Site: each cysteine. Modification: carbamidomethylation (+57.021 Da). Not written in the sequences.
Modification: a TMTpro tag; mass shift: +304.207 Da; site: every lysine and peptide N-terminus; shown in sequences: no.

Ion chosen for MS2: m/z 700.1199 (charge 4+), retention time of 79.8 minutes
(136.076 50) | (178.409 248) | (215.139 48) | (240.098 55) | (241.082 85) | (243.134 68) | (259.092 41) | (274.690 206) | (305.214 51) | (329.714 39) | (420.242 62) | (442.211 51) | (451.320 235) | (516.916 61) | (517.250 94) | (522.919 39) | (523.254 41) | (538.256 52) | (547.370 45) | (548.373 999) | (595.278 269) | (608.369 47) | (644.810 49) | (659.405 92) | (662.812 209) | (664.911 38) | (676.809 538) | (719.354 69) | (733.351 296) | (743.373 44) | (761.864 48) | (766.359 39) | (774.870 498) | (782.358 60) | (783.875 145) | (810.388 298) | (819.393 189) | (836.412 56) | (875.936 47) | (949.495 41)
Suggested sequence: DLHEEM(+15.99)NYITAIIEEQPK
Confidence: 0.99
Other contenders: none
Mods: oxidation on M6; Formula: C111[13C]14H199N25[15N]4O40S; Theoretical neutral mass: 2796.4501 Da; Bonds covered: 10 of 17; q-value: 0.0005; Protein: Protein farnesyltransferase/geranylgeranyltransferase type-1 subunit alpha (FNTA, P49354); Location: 147-164; Protein's organism: Homo sapiens; Neutral mass: 2796.450 Da
Fragment ions:
(136.076 50) = Y immonium | (178.409 248) = none | (215.139 48) = int. IT | (240.098 55) = none | (241.082 85) = int. EE-H2O | (243.134 68) = int. IE | (259.092 41) = int. EE | (274.690 206) = y2^2+ | (305.214 51) = tag ion | (329.714 39) = none | (420.242 62) = b1 | (442.211 51) = none | (451.320 235) = y1 | (516.916 61) = none | (517.250 94) = none | (522.919 39) = none | (523.254 41) = none | (538.256 52) = b6^2+ | (547.370 45) = none | (548.373 999) = y2 | (595.278 269) = b7^2+ | (608.369 47) = none | (644.810 49) = none | (659.405 92) = y3-NH3 | (662.812 209) = none | (664.911 38) = none | (676.809 538) = b8^2+ | (719.354 69) = none | (733.351 296) = b9^2+ | (743.373 44) = none | (761.864 48) = none | (766.359 39) = none | (774.870 498) = b10-H2O^2+ | (782.358 60) = none | (783.875 145) = b10^2+ | (810.388 298) = b11-H2O^2+ | (819.393 189) = b11^2+ | (836.412 56) = none | (875.936 47) = b12^2+ | (949.495 41) = none

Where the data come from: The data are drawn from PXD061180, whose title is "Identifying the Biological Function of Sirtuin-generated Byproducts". Material from Homo sapiens was analysed. Sample conditions: strain: HCT116; material: cell lysate; extract: soluble fraction after 48-58 °C heat gradient; multiplexed treatments: water control, O-acetyl-ADP-ribose, ADP-ribose, nicotinamide, NAD, AMP (1 mM each). Digestion: trypsin. Recorded with HCD fragmentation (instrument: Orbitrap Fusion Lumos).